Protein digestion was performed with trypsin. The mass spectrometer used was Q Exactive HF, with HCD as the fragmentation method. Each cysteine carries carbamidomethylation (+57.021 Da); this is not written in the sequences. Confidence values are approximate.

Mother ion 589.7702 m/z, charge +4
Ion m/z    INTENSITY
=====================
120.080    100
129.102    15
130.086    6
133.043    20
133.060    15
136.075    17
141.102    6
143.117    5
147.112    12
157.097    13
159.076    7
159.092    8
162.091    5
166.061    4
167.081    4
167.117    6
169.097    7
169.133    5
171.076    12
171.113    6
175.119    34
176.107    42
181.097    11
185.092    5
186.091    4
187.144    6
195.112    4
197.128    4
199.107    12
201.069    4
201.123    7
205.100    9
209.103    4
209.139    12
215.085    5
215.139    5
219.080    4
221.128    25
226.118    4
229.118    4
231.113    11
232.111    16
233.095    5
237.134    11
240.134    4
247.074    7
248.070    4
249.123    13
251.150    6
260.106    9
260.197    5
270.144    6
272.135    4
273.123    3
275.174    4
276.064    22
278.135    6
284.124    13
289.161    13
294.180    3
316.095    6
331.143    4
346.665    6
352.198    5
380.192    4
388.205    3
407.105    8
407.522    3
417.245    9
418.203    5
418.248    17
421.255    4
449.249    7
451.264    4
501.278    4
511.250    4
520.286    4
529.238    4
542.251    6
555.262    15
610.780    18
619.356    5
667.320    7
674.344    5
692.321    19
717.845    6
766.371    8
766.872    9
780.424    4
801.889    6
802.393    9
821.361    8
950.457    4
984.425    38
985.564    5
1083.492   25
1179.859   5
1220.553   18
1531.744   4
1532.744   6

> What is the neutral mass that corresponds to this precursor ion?
The expression (m/z − 1.00728) × 4 evaluates to 2355.052 Da.

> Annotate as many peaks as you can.
175.119 is y1 +R; 289.161 is y2 +N; 418.203 is y3 +E; 555.262 is y4 +H; 278.135 is y4++; 692.321 is y5 +H; 346.665 is y5++; 821.361 is y6 +E; 984.425 is y7 +Y; 1083.492 is y8 +V; 542.251 is y8++; 1220.553 is y9 +H; 610.780 is y9++; 407.522 is y9+++; 667.320 is y10++ +I; 717.845 is y11++ +T; 1531.744 is y12 +P; 766.371 is y12++; 511.250 is y12+++; 801.889 is y13++ +A; 249.123 is b2 +FT; 272.135 is y2-NH3; 231.113 is b2-H2O; 221.128 is a2; 141.102 is internal AP-CO; 143.117 is internal VA-CO; 169.097 is internal AP; 171.113 is internal VA; 181.097 is internal PT-H2O; 187.144 is internal TI-CO; 197.128 is internal TI-H2O; 199.107 is internal PT; 205.100 is internal TM-CO; 209.139 is internal HV-CO; 215.085 is internal TM-H2O; 215.139 is internal TI; 219.080 is internal MD-CO; 232.111 is internal CV-CO; 233.095 is internal TM; 237.134 is internal HV; 247.074 is internal MD; 248.070 is internal DC-CO; 251.150 is internal IH; 260.106 is internal CV; 270.144 is internal APT; 276.064 is internal DC; 331.143 is internal CVA; 352.198 is internal TIH; 407.105 is internal MDC; 449.249 is internal PTIH; 451.264 is internal TIHV; 529.238 is internal HVYE; 120.080 is F immonium; 133.043 is C(cam) immonium; 136.075 is Y immonium; 766.872 is y12++ M+1; 802.393 is y13++ M+1; 1532.744 is y12 M+1

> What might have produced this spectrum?
FTMDCVAPTIHVYEHHENR [confident, 99%]

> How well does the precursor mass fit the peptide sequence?
The deviation from the calculated m/z of 589.7704 is -0.3 ppm.

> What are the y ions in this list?
y1, y2, y3, y4, y5, y6, y7, y8, y9, y10, y11, y12 and y13.